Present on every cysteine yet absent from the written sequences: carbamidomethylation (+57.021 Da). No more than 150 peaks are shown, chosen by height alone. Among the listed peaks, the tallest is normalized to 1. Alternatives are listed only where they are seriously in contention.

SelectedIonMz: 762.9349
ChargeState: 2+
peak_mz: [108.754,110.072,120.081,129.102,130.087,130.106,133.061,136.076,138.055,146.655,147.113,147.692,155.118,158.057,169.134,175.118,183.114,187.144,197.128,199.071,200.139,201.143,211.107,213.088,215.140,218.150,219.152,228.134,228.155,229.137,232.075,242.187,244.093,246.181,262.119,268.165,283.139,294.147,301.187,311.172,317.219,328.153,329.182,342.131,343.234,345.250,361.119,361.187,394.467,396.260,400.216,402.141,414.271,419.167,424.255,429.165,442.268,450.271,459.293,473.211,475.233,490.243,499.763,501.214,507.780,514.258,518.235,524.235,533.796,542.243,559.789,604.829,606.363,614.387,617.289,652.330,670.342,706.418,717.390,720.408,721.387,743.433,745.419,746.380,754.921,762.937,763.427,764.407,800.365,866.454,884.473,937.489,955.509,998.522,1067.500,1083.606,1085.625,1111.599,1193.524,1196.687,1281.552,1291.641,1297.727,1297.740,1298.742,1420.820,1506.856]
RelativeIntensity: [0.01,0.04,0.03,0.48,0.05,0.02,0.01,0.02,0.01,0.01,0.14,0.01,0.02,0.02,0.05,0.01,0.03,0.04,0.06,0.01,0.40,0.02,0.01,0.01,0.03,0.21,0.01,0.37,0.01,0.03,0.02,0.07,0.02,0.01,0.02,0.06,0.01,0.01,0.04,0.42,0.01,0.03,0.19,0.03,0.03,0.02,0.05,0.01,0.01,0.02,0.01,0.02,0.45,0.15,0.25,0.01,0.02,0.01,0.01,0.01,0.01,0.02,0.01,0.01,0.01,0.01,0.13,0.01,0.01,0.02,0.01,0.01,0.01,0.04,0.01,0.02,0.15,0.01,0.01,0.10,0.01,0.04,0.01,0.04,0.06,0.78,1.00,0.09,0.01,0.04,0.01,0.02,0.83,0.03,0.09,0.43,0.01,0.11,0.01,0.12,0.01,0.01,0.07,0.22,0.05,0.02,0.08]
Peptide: NITIKPDESLPVAK - very high
Modifications: none
Mass error: -0.4 ppm
Intensity explained: 69%
Bond coverage: 11 of 13
Precursor neutral mass: 1523.855 Da
Residues whose order the peaks leave open: N1-I2, P6-D7
Fragment ions:
ion	m/z
y1-H2O	129.102
y1-NH3	130.087
y1-H2O isotope	130.106
y1	147.113
int. PV-CO	169.134
int. IT-CO	187.144
int. PV	197.128
a2	200.139
a2 isotope	201.143
b2-NH3	211.107
int. PD	213.088
int. IT	215.140
y2	218.150
y2 isotope	219.152
b2	228.134
b2 isotope	229.137
int. IK	242.187
int. PVA	268.165
a3	301.187
b3-H2O	311.172
y3	317.219
b3	329.182
int. PDE	342.131
int. TIK	343.234
y4-H2O	396.260
y4	414.271
b4-H2O	424.255
b4	442.268
b9++	499.763
y10-NH3++	533.796
int. PDESL	542.243
b11++	604.829
y6	614.387
y7	743.433
parent++	762.937
y9	955.509
b9	998.522
y10	1083.606
b10	1111.599
y11	1196.687
y12	1297.740
y12 isotope	1298.742

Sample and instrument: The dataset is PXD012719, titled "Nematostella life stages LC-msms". Sample origin: Nematostella vectensis. The digest was prepared with trypsin. The instrument used was Q Exactive. Where isotope peaks gave a fragment's charge, it was converted to its singly charged m/z.